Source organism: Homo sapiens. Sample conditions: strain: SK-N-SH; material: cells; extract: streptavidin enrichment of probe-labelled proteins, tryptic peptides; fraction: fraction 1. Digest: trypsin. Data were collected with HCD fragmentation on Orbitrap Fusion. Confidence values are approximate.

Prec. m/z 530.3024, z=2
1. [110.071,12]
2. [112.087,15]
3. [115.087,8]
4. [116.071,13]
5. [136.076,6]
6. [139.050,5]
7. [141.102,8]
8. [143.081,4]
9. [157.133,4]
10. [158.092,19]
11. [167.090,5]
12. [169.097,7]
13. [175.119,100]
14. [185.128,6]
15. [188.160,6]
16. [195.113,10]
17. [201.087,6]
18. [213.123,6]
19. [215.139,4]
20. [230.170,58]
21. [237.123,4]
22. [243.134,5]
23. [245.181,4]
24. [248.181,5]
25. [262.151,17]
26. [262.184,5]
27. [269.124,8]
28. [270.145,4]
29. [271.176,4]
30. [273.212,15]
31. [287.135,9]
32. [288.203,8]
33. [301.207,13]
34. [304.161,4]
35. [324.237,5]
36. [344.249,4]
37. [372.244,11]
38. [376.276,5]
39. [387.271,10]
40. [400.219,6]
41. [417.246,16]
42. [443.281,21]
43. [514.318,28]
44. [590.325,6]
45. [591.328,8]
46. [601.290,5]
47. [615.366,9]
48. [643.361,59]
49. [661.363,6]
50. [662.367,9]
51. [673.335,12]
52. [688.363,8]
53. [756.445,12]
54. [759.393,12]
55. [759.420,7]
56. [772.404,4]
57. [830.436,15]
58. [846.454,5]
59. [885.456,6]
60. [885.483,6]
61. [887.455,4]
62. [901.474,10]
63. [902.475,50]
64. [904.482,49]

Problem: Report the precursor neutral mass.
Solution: Neutral mass = 2 × (m/z − 1.00728) = 1058.590 Da.

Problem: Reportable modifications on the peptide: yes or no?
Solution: Yes; a TMT 6/10/11-plex tag on the N-terminus.

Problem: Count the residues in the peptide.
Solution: 8 amino acid residues.

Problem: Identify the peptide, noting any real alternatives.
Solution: [+229.1629]-AAAAELER
Confidence in the match: 99%

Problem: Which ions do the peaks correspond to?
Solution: 175.119: y1, 643.361: b5, 230.170: tag ion, 514.318: b4, 443.281: b3, 158.092: y1-NH3, 417.246: y3, 112.087: imm R-NH3, 273.212: a1, 301.207: b1, 756.445: b6, 759.393: y7, 372.244: b2, 615.366: a5, 287.135: y2-NH3, 688.363: y6, 115.087: int. AA-CO, 400.219: y3-NH3, 885.483: b7, 201.087: int. AE, 243.134: int. EL, 215.139: int. EL-CO, 304.161: y2, 143.081: int. AA, 344.249: a2

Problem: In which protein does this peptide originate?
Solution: Chondroitin sulfate glucuronyltransferase (CHPF2, Q9P2E5), residues 547 to 554.

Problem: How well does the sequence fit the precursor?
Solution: The expected m/z is 530.3034, making the error -1.9 ppm.